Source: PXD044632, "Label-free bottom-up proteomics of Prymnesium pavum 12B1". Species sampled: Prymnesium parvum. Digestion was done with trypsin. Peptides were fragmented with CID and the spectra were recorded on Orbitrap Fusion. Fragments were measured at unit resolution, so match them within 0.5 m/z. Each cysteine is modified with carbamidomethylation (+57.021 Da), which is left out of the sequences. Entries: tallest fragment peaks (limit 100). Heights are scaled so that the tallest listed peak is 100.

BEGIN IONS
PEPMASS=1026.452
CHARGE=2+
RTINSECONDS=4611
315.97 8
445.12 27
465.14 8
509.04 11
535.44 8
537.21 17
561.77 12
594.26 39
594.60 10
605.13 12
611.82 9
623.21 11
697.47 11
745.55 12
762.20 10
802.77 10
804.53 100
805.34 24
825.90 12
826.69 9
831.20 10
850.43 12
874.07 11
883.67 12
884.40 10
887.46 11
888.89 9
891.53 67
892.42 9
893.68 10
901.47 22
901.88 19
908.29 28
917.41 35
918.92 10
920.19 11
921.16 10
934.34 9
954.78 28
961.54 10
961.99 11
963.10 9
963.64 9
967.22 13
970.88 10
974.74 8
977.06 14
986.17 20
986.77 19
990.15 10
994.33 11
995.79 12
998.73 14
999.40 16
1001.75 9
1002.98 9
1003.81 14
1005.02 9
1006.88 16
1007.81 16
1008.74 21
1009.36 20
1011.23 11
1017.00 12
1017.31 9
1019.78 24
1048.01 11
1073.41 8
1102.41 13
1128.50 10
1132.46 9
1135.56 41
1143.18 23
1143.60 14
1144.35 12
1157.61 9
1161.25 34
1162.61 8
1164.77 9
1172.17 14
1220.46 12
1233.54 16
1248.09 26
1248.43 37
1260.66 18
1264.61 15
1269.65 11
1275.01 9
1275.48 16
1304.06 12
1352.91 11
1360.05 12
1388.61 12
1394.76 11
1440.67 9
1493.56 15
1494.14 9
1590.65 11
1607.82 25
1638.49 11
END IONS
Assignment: (+42.01)-SDEANDNEDESPLGPPPVK (99%)
Bond coverage: 9 of 18
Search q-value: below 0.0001
Protein: EF-hand domain-containing protein (AB1Y20_021838, A0AB34JKY0)
Location: 2-20
Precursor neutral mass: 2050.889 Da
Order not fixed by the main ion series: D2-A4, D6-N7, D9-E10, P12-L13, P15-K19
Identified fragments: [(445.12, "b4"), (537.21, "y5"), (594.26, "y6"), (804.53, "y8"), (805.34, "y8 M+1"), (891.53, "y9"), (892.42, "y9 M+1"), (917.41, "b8"), (961.99, "y18++"), (1017.31, "prec-H2O++"), (1135.56, "y11"), (1161.25, "b10"), (1248.43, "b11"), (1264.61, "y12"), (1493.56, "y14"), (1607.82, "y15")]